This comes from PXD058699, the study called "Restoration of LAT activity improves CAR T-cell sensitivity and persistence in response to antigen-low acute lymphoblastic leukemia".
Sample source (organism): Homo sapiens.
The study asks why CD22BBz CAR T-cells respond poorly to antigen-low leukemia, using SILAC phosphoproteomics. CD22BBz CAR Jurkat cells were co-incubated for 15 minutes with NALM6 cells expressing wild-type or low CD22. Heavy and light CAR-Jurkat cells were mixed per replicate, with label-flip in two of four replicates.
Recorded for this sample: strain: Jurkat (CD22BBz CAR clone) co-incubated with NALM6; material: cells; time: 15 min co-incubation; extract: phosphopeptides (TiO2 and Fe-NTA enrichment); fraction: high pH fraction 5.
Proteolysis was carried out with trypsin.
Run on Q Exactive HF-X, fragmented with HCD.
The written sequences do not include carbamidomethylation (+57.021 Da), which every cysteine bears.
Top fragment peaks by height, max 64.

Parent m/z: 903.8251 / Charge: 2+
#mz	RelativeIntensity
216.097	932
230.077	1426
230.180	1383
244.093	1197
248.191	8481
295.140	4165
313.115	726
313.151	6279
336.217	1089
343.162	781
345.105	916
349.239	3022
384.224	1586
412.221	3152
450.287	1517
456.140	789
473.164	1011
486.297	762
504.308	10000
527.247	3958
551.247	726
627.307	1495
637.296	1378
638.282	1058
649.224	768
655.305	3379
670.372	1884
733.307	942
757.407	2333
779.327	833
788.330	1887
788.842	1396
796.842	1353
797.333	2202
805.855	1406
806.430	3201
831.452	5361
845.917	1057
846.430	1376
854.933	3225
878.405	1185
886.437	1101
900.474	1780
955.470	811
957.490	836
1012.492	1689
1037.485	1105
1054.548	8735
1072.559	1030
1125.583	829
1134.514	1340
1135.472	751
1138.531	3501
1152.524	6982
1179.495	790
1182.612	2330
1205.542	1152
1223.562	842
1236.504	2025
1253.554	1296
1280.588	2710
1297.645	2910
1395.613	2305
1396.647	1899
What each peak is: 248.191 -> y2 +PK[Label:2H(4)] | 349.239 -> y3 +T | 450.287 -> y4 +T | 670.372 -> y6 +GY | 757.407 -> y7 +S | 244.093 -> b3 +GAD | 473.164 -> b5 +ND | 230.180 -> y2-H2O | 955.470 -> y9-H3PO4 | 1012.492 -> y10-H3PO4 | 1179.495 -> y11-H3PO4 | 1236.504 -> y12-H3PO4 | 456.140 -> b5-NH3 | 216.097 -> a3 | 345.105 -> int(DND)
Peptide call: GADNDGS[Phospho]GS[Phospho]ESGYTTPK[Label:2H(4)]
ID confidence: 0.98
Modified residues: phosphorylation on S7, phosphorylation on S9 and a SILAC label on K17; Chemical formula: C65H97[2H]4N19O37P2; Calculated monoisotopic mass: 1805.6332 Da; Precursor mass error: +1.4 ppm; Backbone bonds with an ion: 7 of 16; From protein: FMR1-interacting protein NUFIP2 (NUFIP2, Q7Z417); Position in protein: 206-222; Neutral mass: 1805.636 Da; Residues whose order the peaks leave open: G1-D3, N4-D5, G6-E10, G12-Y13, P16-K17